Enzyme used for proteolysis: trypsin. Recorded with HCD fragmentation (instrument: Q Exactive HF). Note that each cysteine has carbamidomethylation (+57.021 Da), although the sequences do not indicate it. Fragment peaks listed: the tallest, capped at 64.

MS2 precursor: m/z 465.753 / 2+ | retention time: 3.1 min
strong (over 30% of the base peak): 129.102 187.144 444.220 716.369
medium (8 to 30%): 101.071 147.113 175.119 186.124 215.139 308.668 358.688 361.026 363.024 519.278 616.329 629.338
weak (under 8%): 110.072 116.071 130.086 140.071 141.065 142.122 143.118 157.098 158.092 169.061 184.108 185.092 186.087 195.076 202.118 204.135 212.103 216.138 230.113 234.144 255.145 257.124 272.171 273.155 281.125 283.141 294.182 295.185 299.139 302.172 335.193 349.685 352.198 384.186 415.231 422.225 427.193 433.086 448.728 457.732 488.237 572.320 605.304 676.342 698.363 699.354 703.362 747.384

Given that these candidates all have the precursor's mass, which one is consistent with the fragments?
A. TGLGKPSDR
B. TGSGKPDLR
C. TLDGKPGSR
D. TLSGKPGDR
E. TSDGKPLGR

D

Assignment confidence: 0.99
Interpreted peaks:
y1-NH3: 158.092
y1: 175.119
internal GK: 186.124
a2: 187.144
b2: 215.139
internal SGK-H2O: 255.145
internal SGK: 273.155
b3: 302.172
y7-H2O(2+): 349.685
y7(2+): 358.688
y8(2+): 415.231
y4-NH3: 427.193
y4: 444.220
y5: 572.320
y6: 629.338
y7-H2O: 698.363
y7: 716.369
Probably mixed in: QTSPPSTSK (2+, m/z 466.74): y1 147.113, b2 230.113, y2 234.144, y3 335.193, y4 422.225, y5 519.278, y6 616.329, y7 703.362